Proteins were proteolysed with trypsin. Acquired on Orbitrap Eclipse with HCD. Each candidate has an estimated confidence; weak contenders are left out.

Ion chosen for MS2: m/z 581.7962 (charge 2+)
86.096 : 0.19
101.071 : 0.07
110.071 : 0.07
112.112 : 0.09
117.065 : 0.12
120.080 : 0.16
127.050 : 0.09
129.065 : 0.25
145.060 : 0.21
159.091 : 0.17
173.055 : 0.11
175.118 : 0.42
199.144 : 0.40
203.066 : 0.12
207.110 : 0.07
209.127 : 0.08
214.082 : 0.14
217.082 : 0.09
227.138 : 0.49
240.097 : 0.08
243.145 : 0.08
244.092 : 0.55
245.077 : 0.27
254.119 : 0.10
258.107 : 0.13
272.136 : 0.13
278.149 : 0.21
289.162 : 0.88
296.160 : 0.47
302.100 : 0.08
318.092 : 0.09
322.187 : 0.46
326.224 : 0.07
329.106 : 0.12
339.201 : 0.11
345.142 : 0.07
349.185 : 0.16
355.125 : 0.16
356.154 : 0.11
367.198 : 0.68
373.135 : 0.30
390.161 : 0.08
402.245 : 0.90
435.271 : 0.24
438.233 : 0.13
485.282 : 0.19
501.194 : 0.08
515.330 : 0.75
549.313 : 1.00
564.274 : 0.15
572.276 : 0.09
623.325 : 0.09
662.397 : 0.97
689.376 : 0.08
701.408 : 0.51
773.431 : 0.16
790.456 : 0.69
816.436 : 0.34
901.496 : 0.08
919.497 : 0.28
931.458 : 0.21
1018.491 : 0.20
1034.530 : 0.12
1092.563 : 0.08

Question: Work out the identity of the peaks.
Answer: y1 = 175.118, y2 = 322.187, y3 = 435.271, y4 = 549.313, y5 = 662.397, y6 = 790.456, y7 = 919.497, y8 = 1034.530, b2 = 129.065, b3 = 244.092, b4 = 373.135, b5 = 501.194, y6-17 = 773.431, y7-18 = 901.496, b4-18 = 355.125, a2 = 101.071, a4 = 345.142, internal GDE = 302.100, imm(L/I) = 86.096, imm(F) = 120.080

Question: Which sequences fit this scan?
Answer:
1. AGDEQLNLFR (prob. 99%)

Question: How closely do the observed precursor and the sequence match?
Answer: That is an error of 0.0 ppm, since the calculated m/z is 581.7962.

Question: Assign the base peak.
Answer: The signal at m/z 549.313 is annotated y4: the last 4 residues (NLFR), charge 1+.

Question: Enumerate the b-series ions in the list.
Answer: b2, b3, b4 and b5.

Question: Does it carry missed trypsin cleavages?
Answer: Missed cleavages: none.